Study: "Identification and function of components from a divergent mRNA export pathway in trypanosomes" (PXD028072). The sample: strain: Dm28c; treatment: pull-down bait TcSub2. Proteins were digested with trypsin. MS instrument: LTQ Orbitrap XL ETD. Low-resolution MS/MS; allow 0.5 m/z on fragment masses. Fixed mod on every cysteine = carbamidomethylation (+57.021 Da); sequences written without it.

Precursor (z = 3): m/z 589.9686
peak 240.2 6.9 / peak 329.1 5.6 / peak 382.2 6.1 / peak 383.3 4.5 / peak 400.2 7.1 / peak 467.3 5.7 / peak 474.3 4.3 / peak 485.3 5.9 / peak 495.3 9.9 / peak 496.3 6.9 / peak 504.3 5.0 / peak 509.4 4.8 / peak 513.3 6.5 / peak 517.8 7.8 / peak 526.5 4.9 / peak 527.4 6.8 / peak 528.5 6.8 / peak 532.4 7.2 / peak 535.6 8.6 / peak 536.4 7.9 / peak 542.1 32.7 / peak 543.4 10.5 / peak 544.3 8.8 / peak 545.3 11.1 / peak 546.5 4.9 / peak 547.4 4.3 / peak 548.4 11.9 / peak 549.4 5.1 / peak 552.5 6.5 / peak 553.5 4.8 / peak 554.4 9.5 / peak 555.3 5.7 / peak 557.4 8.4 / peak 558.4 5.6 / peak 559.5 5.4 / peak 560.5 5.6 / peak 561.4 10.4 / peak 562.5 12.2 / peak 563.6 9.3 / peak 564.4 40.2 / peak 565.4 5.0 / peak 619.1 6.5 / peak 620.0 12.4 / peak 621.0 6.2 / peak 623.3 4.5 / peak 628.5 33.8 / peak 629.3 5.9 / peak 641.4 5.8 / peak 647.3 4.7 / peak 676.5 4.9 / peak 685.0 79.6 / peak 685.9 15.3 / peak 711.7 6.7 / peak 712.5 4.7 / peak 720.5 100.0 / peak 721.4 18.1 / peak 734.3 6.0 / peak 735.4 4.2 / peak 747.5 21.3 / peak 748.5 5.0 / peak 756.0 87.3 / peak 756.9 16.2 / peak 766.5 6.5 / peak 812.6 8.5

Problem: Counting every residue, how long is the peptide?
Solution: Number of residues: 17.

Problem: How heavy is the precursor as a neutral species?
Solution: Subtract 1.00728 from the m/z and multiply the result by 3: 1766.884 Da.

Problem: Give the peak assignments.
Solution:
y13^2: 720.5
y14^2: 756.0
y12^2: 685.0
y10^2: 564.4
y11^2: 628.5
y15^3: 542.1
y4: 548.4
b12^2: 561.4
b6-H2O: 495.3
y9^2: 535.6
y15^2: 812.6
b5: 400.2
b3-H2O: 240.2
b6: 513.3
y6: 734.3
b7: 641.4
y8^2: 467.3
b4: 329.1
y4 13C: 549.4
y5: 647.3

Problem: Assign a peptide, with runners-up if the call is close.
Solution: GSIAALQGHAQSVNCVR 0.99